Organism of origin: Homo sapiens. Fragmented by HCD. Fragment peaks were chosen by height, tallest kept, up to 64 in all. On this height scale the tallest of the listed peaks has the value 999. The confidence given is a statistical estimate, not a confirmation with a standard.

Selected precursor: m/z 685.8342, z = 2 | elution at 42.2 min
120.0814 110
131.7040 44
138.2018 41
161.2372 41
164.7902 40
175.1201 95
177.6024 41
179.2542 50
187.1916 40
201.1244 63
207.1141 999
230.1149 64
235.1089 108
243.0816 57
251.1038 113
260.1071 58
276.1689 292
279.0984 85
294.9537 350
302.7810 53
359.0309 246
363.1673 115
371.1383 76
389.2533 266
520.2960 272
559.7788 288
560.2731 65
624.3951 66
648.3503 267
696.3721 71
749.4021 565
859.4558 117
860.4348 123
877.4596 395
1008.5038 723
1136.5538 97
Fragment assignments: immonium F (120.0814), y1 (175.1201), a2 (207.1141), int QT (230.1149), b2 (235.1089), int QM (260.1071), y2 (276.1689), b3 (363.1673), y3 (389.2533), y4 (520.2960), y9-18^2+ (559.7788), y9-17^2+ (560.2731), y5 (648.3503), y6 (749.4021), y7-18 (859.4558), y7-17 (860.4348), y7 (877.4596), y8 (1008.5038), y9 (1136.5538)
Call: SFQMQTQMLTR
ID confidence: 99%
Next best: none in contention
Modified residues: none
Calculated mass: 1369.6482 Da
Mass error: +4.1 ppm
Matched intensity: 77%
Cleavages seen: 9 of 10
From protein: Histone-lysine N-methyltransferase SETD1A (SETD1A, O15047)
Species: Homo sapiens
Observed mass: 1369.654 Da